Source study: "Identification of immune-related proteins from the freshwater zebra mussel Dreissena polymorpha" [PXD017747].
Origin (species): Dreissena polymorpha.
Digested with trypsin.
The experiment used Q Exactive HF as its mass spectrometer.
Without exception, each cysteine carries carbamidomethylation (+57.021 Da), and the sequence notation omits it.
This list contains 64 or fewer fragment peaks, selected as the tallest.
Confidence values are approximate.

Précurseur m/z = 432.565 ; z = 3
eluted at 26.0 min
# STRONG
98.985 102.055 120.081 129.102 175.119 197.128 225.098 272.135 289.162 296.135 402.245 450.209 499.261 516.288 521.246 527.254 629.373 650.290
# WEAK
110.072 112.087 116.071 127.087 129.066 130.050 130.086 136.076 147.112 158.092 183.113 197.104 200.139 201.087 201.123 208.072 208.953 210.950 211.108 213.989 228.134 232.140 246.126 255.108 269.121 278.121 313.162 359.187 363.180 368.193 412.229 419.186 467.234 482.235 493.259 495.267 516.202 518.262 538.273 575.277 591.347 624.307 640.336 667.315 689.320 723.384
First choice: SHAK[Carbamyl]AEININR (high)
Theoretical neutral mass: 1294.6742 Da; Explained intensity: 60%; Backbone bonds with an ion: 9 of 10; Protein: Large ribosomal subunit protein uL30 (DPMN_069956, A0A9D3Z553); Residues: 59-69; Protein's organism: Dreissena polymorpha; Neutral mass: 1294.673 Da; Order taken from the database: S1-H2
Peak labels:
- 102.06: E immonium
- 110.07: H immonium
- 112.09: R-NH3 immonium
- 158.09: y1-NH3
- 175.12: y1
- 197.10: a2
- 200.14: internal IN-CO
- 201.09: internal AE
- 225.10: b2
- 228.13: internal IN
- 272.14: y2-NH3
- 278.12: b3-H2O
- 289.16: y2
- 296.14: b3
- 402.25: y3
- 450.21: b4-NH3
- 467.23: b4
- 495.27: b9-H2O++
- 499.26: y4-NH3
- 516.29: y4
- 521.25: b5-NH3
- 538.27: b5
- 629.37: y5
- 650.29: b6-NH3
- 667.32: b6